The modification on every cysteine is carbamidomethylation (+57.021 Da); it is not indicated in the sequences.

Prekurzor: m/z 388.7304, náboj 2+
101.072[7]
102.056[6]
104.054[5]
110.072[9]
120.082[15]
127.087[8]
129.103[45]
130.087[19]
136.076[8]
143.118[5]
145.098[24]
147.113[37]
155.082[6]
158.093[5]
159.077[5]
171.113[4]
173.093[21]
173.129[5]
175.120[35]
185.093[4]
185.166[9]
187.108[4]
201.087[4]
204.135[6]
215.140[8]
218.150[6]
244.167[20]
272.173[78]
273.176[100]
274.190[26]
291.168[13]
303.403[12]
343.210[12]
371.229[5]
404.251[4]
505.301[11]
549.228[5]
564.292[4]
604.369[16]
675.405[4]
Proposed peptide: TAVTISGK, probability 99%
PTMs: none
Elemental formula: C33H61N9O12
Monoisotopic mass: 775.4440 Da
Matched intensity: 37%
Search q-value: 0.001
From protein: Mitochondrial ribosomal protein S11 (mRpS11, Q9VEN6)
Residues: 137-144
Protein's organism: Drosophila melanogaster
Cleavage: one end was not made by the enzyme
Order not fixed by the main ion series: none
Explained peaks: 129.103 y(1)-H2O; 147.113 y(1); 145.098 a(2); 173.093 b(2); 244.167 a(3); 130.087 y(1)-NH3; 604.369 y(6); 291.168 y(3); 505.301 y(5); 155.082 b(2)-H2O; 204.135 y(2); 404.251 y(4); 187.108 y(2)-NH3; 675.405 y(7)

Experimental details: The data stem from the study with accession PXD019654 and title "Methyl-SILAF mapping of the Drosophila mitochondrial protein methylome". Species: Drosophila melanogaster. The sample was digested using trypsin. The peptide ions were fragmented by HCD.